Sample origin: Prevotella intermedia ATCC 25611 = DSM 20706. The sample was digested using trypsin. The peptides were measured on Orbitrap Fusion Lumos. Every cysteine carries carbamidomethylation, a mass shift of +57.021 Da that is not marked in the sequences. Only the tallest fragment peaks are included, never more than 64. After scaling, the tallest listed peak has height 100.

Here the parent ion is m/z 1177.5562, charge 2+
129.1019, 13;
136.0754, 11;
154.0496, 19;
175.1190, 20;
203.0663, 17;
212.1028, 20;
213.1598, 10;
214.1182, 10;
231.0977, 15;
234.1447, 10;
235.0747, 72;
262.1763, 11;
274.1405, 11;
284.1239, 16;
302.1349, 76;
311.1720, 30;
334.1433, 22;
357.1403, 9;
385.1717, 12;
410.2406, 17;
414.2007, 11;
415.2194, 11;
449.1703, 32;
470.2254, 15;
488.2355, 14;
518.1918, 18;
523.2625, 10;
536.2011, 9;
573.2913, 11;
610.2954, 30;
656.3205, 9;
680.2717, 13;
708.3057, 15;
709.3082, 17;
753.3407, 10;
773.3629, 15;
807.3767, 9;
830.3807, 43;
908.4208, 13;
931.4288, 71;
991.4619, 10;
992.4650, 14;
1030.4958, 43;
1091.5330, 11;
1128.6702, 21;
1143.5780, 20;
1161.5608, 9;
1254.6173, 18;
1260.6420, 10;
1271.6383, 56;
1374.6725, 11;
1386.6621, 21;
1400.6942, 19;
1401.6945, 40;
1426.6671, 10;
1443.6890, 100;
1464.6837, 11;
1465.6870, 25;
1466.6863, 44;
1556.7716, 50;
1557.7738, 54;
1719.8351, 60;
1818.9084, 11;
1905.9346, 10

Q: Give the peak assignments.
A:
136.08  imm. Y
175.12  y1
203.07  internal DS
213.16  internal LV
235.07  b2
284.12  internal VDS-H2O
302.13  internal VDS
334.14  b3
385.17  b4-CH4SO
414.20  internal LGDQ
449.17  b4
518.19  b5-H2O
523.26  y4
536.20  b5
610.30  y5
773.36  y6
830.38  y7
931.43  y8
1030.50  y9
1143.58  y10
1254.62  y11-NH3
1271.64  y11
1386.66  y12
1426.67  y13-NH3
1443.69  y13
1556.77  y14
1557.77  y14 isotope
1719.84  y15
1818.91  y16
1905.93  y17

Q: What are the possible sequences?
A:
* SM(ox)VDSVYLGDQLVTGYSNFSR - 99%

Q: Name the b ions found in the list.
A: b2, b3, b4 and b5.

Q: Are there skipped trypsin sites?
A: Count: 0.

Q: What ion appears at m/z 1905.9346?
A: The m/z 1905.9346 peak is y17, meaning the last 17 residues (SVYLGDQLVTGYSNFSR), charge 1+.

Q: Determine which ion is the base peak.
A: Peak at m/z 1443.6890, assigned y13: the last 13 residues (GDQLVTGYSNFSR), charge 1+.